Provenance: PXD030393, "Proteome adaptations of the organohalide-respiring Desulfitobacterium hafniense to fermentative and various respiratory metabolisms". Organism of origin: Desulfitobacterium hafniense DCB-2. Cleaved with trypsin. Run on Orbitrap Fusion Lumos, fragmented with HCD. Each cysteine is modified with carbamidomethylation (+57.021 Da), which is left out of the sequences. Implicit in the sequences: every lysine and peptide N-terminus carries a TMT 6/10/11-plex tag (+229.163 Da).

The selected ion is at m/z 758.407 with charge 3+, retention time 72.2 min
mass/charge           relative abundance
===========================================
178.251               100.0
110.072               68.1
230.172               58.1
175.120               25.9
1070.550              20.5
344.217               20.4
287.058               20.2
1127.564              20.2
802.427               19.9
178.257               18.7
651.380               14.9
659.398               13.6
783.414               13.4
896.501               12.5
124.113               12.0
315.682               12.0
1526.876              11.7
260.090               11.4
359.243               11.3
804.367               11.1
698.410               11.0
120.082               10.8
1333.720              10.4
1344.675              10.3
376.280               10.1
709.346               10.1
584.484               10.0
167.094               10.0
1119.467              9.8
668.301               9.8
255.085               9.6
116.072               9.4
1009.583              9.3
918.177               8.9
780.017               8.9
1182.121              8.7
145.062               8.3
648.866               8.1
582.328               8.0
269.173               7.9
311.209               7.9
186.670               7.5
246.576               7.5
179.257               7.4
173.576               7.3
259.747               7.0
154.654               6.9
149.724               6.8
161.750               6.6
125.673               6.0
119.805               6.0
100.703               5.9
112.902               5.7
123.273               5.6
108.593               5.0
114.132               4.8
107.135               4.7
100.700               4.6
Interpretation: NPSGLNEEGHLITAHDLAR
P(correct): 0.99
Mods: only the fixed ones
Cleavages seen: 9 of 18
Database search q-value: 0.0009
Taxon: Desulfitobacterium hafniense
Neutral mass: 2272.199 Da
Explained peaks:
m/z 110.07: H immonium
m/z 230.17: intact tag
m/z 175.12: y1
m/z 1070.55: b8
m/z 344.22: b1
m/z 1127.56: b9
m/z 783.41: y7
m/z 896.50: y8
m/z 359.24: y3
m/z 698.41: b5
m/z 1009.58: y9